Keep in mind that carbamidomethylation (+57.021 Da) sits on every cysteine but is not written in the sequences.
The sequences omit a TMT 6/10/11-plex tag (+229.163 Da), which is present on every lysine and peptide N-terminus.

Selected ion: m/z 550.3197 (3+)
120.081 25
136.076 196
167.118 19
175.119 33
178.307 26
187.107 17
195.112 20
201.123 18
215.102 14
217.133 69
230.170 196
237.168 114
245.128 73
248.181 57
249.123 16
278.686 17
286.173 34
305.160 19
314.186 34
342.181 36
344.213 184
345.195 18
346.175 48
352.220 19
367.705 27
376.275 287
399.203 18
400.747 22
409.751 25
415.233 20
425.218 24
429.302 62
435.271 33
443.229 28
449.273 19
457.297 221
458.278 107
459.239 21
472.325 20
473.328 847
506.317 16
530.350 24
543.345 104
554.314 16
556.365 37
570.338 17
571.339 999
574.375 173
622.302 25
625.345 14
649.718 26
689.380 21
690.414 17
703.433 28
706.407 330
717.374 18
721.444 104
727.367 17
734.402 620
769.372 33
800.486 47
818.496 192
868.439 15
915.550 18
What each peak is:
376.28 → y1
473.33 → y2
237.17 → y2^2+
574.38 → y3
721.44 → y4
818.50 → y5
409.75 → y5^2+
915.55 → y6
458.28 → y6^2+
344.21 → b1
457.30 → b2
571.34 → b3
734.40 → b4
556.37 → y3-H2O
278.69 → y3-H2O^2+
703.43 → y4-H2O
352.22 → y4-H2O^2+
800.49 → y5-H2O
400.75 → y5-H2O^2+
449.27 → y6-H2O^2+
554.31 → b3-NH3
717.37 → b4-NH3
429.30 → a2
543.35 → a3
706.41 → a4
167.12 → PP-CO internal
195.11 → PP internal
217.13 → PF-CO internal
245.13 → PF internal
249.12 → FT internal
342.18 → PPF internal
346.18 → PFT internal
443.23 → PPFT internal
120.08 → imm. F
136.08 → imm. Y
230.17 → intact tag
Candidates, best first:
#1 NLNYPPFTPK (0.99)
Molecular formula: C73[13C]8H123N15[15N]2O19 | Precursor error: -1.1 ppm | Bonds covered: 9 of 9 | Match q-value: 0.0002 | Protein's organism: Mus musculus | Peptide ends: one end was not made by the enzyme | Order not shown by the fragments: none

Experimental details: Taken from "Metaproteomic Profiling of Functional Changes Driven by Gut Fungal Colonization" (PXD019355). The sample analysed here came from Mus musculus. Experimental condition: material: jejunal tissue. The protein sample was treated with trypsin for digestion. Acquisition: HCD on Orbitrap Fusion Lumos.